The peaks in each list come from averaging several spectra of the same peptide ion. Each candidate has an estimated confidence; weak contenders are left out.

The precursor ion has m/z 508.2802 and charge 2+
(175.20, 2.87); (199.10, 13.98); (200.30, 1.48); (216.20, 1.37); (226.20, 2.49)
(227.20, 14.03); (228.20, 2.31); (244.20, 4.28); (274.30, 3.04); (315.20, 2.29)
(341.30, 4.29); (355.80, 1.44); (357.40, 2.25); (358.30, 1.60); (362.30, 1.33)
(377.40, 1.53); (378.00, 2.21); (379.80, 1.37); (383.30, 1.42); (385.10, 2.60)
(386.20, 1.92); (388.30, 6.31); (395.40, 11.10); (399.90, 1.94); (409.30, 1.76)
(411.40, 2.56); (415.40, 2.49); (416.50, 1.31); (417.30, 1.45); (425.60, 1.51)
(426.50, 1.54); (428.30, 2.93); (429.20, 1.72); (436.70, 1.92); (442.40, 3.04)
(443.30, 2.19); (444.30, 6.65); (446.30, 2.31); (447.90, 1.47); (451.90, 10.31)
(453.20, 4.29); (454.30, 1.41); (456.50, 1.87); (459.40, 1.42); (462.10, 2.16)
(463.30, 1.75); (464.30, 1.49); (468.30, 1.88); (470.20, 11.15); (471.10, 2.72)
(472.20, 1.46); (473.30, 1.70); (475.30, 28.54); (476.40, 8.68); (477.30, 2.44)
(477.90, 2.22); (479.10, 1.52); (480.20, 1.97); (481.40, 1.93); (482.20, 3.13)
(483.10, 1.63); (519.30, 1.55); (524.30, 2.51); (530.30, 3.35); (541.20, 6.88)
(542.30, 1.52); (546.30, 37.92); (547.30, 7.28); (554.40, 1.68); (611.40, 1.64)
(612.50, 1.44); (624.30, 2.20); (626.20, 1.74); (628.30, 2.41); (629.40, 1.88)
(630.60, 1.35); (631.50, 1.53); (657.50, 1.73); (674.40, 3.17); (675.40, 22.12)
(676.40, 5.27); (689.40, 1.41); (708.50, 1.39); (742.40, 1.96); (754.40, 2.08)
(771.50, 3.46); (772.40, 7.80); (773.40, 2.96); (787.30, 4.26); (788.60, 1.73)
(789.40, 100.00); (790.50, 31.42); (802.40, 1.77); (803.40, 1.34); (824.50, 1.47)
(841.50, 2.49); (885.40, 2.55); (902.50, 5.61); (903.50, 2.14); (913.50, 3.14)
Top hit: ILNEASNVR - firm
Mods: none; Calculated mass: 1014.5458 Da; Bonds covered: 8 of 8; Order taken from the database: none
Identified fragments: y1 175.20, a2 199.10, b2 227.20, y2 274.30, b3 341.30, y3 388.30, y7++ 395.40, y8++ 451.90, b4-NH3 453.20, b4-NH3 M+1 454.30, b4 470.20, b4 M+1 471.10, y4 475.30, y4 M+1 476.40, b5-NH3 524.30, y5 546.30, y5 M+1 547.30, b6 628.30, y6 675.40, y6 M+1 676.40, y7-NH3 772.40, y7-NH3 M+1 773.40, y7 789.40, y7 M+1 790.50, b8 841.50, y8 902.50, y8 M+1 903.50

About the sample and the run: Sample organism: Escherichia coli. Acquired with CID fragmentation. Fragments were measured at unit resolution, so match them within 0.5 m/z.